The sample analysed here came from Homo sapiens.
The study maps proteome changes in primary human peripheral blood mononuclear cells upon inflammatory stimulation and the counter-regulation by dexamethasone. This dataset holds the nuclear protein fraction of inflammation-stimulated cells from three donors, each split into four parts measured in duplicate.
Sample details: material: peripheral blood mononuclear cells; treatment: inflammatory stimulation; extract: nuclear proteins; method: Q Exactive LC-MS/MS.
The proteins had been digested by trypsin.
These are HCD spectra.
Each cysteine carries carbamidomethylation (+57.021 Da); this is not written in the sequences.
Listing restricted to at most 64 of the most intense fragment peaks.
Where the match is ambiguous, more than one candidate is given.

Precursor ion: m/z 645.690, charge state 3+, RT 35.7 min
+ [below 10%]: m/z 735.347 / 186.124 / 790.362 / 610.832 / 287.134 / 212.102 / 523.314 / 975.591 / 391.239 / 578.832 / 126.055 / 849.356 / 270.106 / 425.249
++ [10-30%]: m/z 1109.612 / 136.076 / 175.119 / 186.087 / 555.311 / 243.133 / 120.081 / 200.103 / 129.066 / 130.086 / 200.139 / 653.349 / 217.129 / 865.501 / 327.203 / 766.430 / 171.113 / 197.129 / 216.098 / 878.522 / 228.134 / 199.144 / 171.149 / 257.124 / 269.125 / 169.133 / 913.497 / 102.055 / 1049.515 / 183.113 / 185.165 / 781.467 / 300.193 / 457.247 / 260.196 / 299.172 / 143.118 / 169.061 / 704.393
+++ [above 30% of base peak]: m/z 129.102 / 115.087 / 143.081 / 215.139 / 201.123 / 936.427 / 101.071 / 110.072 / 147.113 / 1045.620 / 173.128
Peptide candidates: {"AAGQTVVAQPVHM(ox)QQLLK": "90%"}
Modified residues: oxidation on M13
Matched intensity: 45%
Bonds covered: 7 of 17
Protein match: E1A-binding protein p400 (EP400, Q96L91)
Taxon: Homo sapiens
Ion assignments: y1 = 147.113 | y2 = 260.196 | y7 = 913.497 | y7++ = 457.247 | y9 = 1109.612 | y9++ = 555.311 | y12++ = 704.393 | b2 = 143.081 | b3 = 200.103 | y1-H2O = 129.102 | y1-NH3 = 130.086 | y7-CH4SO++ = 425.249 | y9-CH4SO = 1045.620 | y9-CH4SO++ = 523.314 | y10-NH3++ = 610.832 | a2 = 115.087 | int AGQ = 257.124 | int GQT-H2O = 269.125 | int GQT = 287.134 | int VAQ = 299.172 | int TVV = 300.193 | immonium Q = 101.071 | immonium H = 110.072